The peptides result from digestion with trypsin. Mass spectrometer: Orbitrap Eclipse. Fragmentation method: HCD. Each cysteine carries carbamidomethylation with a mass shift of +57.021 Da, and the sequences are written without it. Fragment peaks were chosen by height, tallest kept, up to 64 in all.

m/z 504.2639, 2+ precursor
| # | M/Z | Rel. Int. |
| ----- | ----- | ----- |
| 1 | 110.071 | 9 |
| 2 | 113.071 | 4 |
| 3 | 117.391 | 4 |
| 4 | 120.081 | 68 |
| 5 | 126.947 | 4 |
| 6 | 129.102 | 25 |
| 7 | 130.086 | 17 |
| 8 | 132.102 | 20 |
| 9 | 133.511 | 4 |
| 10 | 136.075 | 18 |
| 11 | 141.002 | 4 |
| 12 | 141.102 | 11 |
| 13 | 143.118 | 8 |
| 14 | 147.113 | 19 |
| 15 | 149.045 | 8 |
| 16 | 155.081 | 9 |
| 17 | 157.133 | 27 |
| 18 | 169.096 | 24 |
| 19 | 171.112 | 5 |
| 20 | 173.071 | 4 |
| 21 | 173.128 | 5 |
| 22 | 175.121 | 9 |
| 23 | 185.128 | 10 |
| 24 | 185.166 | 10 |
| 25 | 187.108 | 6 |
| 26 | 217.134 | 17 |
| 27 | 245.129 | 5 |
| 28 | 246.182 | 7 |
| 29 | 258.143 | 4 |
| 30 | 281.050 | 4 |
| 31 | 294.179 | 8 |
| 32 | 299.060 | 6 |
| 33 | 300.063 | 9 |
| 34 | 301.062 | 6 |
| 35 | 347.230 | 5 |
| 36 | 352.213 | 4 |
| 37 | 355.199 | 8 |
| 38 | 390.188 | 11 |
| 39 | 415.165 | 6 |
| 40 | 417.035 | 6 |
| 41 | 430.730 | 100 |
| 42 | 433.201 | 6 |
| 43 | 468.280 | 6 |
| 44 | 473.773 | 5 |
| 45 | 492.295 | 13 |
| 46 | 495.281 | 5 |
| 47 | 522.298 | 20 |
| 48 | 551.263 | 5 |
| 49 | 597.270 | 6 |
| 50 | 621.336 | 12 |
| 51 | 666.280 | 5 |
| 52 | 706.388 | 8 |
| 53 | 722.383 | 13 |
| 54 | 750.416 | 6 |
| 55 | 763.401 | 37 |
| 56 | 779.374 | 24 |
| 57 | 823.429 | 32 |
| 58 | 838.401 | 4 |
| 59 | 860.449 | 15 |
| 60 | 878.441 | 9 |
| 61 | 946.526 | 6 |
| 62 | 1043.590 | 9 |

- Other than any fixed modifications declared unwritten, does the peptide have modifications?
  Modifications to report: none.

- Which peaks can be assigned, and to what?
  [(147.113, "y1"), (246.182, "y2"), (347.230, "y3"), (706.388, "y6"), (763.401, "y7"), (860.449, "y8"), (430.730, "y8(2+)"), (245.129, "b2"), (129.102, "y1-H2O"), (130.086, "y1-NH3"), (217.134, "a2"), (415.165, "int. PGME"), (120.081, "Imm-F")]

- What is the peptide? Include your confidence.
  1. FPGMEVTVK (near certain)

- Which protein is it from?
  Ribonuclease (Rnaseh2a, G3HCX0), residues 158 to 166.